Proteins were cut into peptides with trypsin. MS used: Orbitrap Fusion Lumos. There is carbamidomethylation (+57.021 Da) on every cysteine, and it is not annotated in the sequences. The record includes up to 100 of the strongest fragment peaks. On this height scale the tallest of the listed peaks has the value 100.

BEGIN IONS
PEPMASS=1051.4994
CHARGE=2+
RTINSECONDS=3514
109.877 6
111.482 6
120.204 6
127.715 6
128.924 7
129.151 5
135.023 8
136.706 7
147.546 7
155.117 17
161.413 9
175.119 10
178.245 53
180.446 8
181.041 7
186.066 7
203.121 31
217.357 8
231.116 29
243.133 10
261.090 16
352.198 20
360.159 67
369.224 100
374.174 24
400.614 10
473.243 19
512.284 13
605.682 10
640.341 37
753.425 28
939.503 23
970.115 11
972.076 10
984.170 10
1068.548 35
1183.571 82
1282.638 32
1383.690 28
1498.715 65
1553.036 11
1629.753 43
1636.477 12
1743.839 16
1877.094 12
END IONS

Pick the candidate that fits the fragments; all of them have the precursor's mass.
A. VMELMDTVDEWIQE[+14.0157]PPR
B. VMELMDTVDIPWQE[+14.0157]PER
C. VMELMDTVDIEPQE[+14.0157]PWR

Selected: A, VMELMDTVDEWIQE[+14.0157]PPR.

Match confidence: probable
Labelled peaks: 175.119 -> y(1); 369.224 -> y(3); 512.284 -> y(4); 640.341 -> y(5); 753.425 -> y(6); 939.503 -> y(7); 1068.548 -> y(8); 1183.571 -> y(9); 1282.638 -> y(10); 1383.690 -> y(11); 1498.715 -> y(12); 1629.753 -> y(13); 231.116 -> b(2); 360.159 -> b(3); 473.243 -> b(4); 352.198 -> y(3)-NH3; 203.121 -> a(2); 243.133 -> internal-EL; 261.090 -> internal-ME; 374.174 -> internal-MEL